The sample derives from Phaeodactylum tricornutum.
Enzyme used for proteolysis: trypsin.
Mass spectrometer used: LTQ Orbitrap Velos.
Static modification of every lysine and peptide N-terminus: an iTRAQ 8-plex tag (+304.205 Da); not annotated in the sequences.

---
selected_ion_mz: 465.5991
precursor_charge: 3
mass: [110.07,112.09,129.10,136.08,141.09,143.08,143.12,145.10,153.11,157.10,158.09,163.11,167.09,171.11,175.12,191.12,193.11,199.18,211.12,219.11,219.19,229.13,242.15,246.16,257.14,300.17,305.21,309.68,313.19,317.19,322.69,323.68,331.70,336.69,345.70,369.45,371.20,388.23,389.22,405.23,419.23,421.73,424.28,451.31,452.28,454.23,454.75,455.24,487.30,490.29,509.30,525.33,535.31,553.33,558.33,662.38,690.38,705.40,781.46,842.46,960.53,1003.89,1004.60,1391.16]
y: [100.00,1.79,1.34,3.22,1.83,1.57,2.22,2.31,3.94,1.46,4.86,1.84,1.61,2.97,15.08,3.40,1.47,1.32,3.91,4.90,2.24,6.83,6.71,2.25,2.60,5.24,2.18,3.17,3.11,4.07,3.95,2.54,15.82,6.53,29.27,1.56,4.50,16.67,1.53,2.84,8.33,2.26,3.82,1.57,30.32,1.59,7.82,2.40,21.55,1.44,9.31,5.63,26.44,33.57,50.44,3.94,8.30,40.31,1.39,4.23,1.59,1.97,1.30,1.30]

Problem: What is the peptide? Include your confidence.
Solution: FTHFAVAAAR
Confidence: near certain, 99%

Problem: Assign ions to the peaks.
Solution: imm H (110.07), y(6) (558.33), y(7) (705.40), b(2) (553.33), b(1) (452.28), b(3)^2 (345.70), b(2)-H2O (535.31), y(5) (487.30), y(4) (388.23), y(1) (175.12), b(4)^2 (419.23), b(3) (690.38), b(5)^2 (454.75), y(2)-NH3 (229.13), AVA internal (242.15), b(3)-H2O^2 (336.69), a(2) (525.33), y(3)-NH3 (300.17), FA internal (219.11), y(1)-NH3 (158.09), y(4)-NH3 (371.20), y(8) (842.46), y(3) (317.19), a(1) (424.28), FA-CO internal (191.12), AVAA internal (313.19), AV internal (171.11), y(8)^2 (421.73), y(2) (246.16), AV-CO internal (143.12), whole tag (305.21), imm R-NH3 (112.09), AA internal (143.08)

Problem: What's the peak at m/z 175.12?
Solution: Identity of m/z 175.12: y(1) - the last residue (R), charge 1+.

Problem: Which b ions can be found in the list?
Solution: b1, b2, b3, b4 and b5.

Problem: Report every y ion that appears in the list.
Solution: y1, y2, y3, y4, y5, y6, y7 and y8.